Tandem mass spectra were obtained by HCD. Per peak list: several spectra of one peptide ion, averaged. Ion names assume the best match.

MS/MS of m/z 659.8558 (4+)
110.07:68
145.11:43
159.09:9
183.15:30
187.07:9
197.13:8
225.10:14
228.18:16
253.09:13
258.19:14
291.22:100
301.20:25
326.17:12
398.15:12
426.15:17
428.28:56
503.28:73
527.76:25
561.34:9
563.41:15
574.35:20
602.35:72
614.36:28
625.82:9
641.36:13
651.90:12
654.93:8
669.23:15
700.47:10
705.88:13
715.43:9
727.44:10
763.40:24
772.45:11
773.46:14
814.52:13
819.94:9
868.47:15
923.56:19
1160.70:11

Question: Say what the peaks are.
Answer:
  110.07 imm. H
  145.11 cleaved tag
  187.07 int. GE
  258.19 b1
  291.22 y1
  326.17 int. PID
  503.28 b3
  561.34 y7^2+
  563.41 y2
  574.35 a4
  602.35 b4
  641.36 y8^2+
  700.47 y3
  705.88 y9^2+
  715.43 b5
  763.40 y10^2+
  772.45 b6
  814.52 y4
  819.94 y11^2+
  868.47 y12^2+

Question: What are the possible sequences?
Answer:
  (itraq4)-IMNVIGEPIDEC(cam)GHINHK(itraq4)K(itraq4): 0.99

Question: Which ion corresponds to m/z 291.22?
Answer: The ion y1 accounts for m/z 291.22: the last residue (K), charge 1+.

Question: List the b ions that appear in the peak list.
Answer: b1, b3, b4, b5 and b6.

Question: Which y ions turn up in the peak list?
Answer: y1, y2, y3, y4, y7, y8, y9, y10, y11 and y12.